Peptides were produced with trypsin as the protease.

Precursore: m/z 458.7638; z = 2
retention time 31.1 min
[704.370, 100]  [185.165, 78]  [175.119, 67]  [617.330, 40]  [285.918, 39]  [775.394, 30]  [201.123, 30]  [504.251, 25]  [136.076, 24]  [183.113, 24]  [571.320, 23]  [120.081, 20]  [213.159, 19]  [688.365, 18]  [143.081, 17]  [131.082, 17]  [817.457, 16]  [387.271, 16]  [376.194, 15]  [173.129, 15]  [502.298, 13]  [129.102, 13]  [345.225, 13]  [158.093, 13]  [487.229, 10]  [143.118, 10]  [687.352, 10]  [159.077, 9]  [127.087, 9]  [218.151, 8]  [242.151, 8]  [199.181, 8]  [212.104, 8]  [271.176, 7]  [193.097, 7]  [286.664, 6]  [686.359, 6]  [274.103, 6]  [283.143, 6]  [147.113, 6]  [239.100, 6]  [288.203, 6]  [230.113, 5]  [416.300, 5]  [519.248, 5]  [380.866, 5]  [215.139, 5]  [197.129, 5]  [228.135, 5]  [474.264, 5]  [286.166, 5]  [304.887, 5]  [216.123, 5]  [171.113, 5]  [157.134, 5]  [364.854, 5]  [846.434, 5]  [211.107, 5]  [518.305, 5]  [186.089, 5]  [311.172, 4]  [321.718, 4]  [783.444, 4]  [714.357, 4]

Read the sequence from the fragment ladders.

The neutral mass is 915.513 Da for the 2+ precursor at m/z 458.7638.

Reading the y ions from the C-terminus, with water plus a proton (19.018) as the start:
y1 175.119: +156.101 = R
y3 376.194: +201.075 = a gap that fits N + S (order open)
y4 504.251: +128.057 = Q
y5 617.330: +113.079 = L/I
y6 704.370: +87.040 = S
y7 817.457: +113.087 = L/I
Mass difference, last y ion to MH+: 99.06 = V

Combined: VLSLQ[201.075]R. These steps give only the mass of each gap. L stands for leucine or isoleucine, which have the same mass.

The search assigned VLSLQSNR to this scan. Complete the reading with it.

201.075 Da is SN, whose residues add up to 201.075.
The peptide's calculated mass is 915.514 Da.

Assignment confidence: very high, 99%
Labelled peaks: 704.37 y6, 185.17 a2, 175.12 y1, 617.33 y5, 201.12 int. LS, 504.25 y4, 183.11 int. LS-H2O, 213.16 b2, 817.46 y7, 376.19 y3, 173.13 int. LS-CO, 158.09 y1-NH3, 487.23 y4-NH3, 687.35 y6-NH3, 242.15 int. LQ, 686.36 y6-H2O
Apparently also in the isolation window: AASADDVLR (2+), giving 143.08 b2, 230.11 b3, 288.20 y2, 387.27 y3, 502.30 y4, 688.37 y6, 775.39 y7, 846.43 y8